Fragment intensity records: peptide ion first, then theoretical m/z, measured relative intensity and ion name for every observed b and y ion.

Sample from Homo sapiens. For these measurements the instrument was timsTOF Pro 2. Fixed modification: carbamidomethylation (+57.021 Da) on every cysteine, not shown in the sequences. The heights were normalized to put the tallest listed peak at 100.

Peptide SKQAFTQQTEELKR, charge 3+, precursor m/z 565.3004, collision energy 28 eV
216.134/10% <b2+>
303.214/6% <y2+>
332.177/10% <b6++>
337.695/13% <y5++>
344.193/19% <b3+>
388.219/13% <y6++>
396.206/7% <b7++>
415.230/14% <b4+>
416.298/25% <y3+>
452.248/7% <y7++>
460.235/14% <b8++>
510.759/9% <b9++>
516.278/8% <y8++>
545.341/40% <y4+>
562.298/22% <b5+>
566.801/46% <y9++>
575.280/6% <b10++>
640.336/43% <y10++>
663.346/21% <b6+>
674.383/79% <y5+>
675.854/75% <y11++>
739.884/100% <y12++>
760.391/6% <b13++>
775.431/87% <y6+>
791.405/8% <b7+>
803.931/16% <y13++>
903.489/56% <y7+>
919.463/10% <b8+>
1020.511/11% <b9+>
1031.548/18% <y8+>
1132.596/14% <y9+>
1149.553/6% <b10+>
1278.596/3% <b11+>
1279.664/3% <y10+>
1350.701/4% <y11+>

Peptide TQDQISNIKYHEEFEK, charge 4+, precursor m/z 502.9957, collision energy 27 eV
276.155/29% <y2+>
345.140/38% <b3+>
423.224/36% <y3+>
473.199/21% <b4+>
491.219/29% <y7++>
552.266/32% <y4+>
555.267/100% <y8++>
586.283/14% <b5+>
611.809/13% <y9++>
668.830/39% <y10++>
673.315/21% <b6+>
681.309/41% <y5+>
712.346/49% <y11++>
768.888/23% <y12++>
818.368/9% <y6+>
832.918/4% <y13++>
867.410/11% <b14++>
900.442/21% <b8+>
981.431/18% <y7+>
1109.526/20% <y8+>
1222.610/5% <y9+>
1423.685/4% <y11+>

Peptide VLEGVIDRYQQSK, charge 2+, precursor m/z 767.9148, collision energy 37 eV
213.160/73% <b2+>
234.145/100% <y2+>
342.202/42% <b3+>
362.203/44% <y3+>
399.224/42% <b4+>
498.292/54% <b5+>
611.376/45% <b6+>
653.325/23% <y5+>
726.403/45% <b7+>
809.426/43% <y6+>
882.504/35% <b8+>
924.453/37% <y7+>
1037.537/10% <y8+>
1045.568/32% <b9+>
1173.626/19% <b10+>
1193.627/29% <y10+>
1301.685/41% <b11+>
1322.670/29% <y11+>

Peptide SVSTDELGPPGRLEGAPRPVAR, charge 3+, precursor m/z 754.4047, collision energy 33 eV
619.257/89% <b6+>
748.373/100% <b15++>
789.362/47% <b8+>
821.979/99% <y16++>
944.013/50% <y18++>
1438.717/49% <b14+>